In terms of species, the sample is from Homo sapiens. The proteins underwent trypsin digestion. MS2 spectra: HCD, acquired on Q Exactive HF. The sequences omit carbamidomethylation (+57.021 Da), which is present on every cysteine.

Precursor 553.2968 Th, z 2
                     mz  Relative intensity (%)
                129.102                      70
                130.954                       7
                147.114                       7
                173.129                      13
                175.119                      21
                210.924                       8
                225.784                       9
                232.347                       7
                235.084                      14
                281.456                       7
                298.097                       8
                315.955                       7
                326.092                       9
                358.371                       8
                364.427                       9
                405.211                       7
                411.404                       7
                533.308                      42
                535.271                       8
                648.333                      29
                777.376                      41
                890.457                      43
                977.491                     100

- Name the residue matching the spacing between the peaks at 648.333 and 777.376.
  Delta = 129.043; match: glutamate (E) (residue mass 129.043).

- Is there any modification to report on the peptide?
  No modification to report.

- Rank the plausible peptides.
  #1 KSLEDKTER - very high

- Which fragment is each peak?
  175.12	y1
405.21	y3
533.31	y4
648.33	y5
777.38	y6
890.46	y7
977.49	y8